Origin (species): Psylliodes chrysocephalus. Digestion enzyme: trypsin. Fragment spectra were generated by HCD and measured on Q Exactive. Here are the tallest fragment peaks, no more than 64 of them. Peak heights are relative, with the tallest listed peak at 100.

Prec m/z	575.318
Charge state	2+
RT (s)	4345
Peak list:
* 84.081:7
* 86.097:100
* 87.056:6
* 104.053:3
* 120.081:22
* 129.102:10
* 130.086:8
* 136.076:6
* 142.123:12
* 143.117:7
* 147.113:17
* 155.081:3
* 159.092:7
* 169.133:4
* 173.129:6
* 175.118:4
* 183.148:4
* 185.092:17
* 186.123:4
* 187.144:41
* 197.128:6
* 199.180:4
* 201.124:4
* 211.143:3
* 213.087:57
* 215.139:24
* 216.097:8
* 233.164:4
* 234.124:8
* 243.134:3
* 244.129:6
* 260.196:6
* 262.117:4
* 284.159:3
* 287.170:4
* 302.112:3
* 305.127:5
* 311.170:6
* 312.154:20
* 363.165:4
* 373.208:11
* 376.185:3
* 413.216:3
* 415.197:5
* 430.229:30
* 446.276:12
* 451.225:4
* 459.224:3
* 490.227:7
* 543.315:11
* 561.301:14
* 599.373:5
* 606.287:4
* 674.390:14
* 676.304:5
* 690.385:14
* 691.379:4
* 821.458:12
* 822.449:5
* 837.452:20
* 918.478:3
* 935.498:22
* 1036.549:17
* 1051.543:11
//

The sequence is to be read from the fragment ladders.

Given a precursor m/z of 575.318 and a charge of 2+, the neutral mass equals 1148.621 Da.

y ions in order from the C-terminus, measured from water plus a proton (19.018):
y1 147.113: +128.095 = K
y2 260.196: +113.083 = L/I
y3 446.276: +186.080 = W
y4 561.301: +115.025 = D
y5 674.390: +113.089 = L/I
y6 821.458: +147.068 = F
y7 935.498: +114.040 = N
y8 1036.549: +101.051 = T
Step from the final y ion to the whole peptide (MH+): 113.08 = L/I

With a calculated mass of 1148.623 Da, ITNFLDWIK is the matched peptide. These steps cannot tell L from I.

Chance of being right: 0.99
Peaks accounted for: immonium K-NH3 84.08, immonium L/I 86.10, immonium N 87.06, immonium F 120.08, y1-H2O 129.10, y1-NH3 130.09, y1 147.11, immonium W 159.09, a2 187.14, b2-H2O 197.13, b2 215.14, internal TN 216.10, internal NF-CO 234.12, y2 260.20, internal NF 262.12, internal DW 302.11, b3-H2O 311.17, b3-NH3 312.15, internal TNF 363.17, internal FLD 376.19, internal LDW 415.20, y3 446.28, b4-NH3 459.22, internal NFLD 490.23, y4 561.30, y5 674.39, y6 821.46, y7-NH3 918.48, y7 935.50, y8 1036.55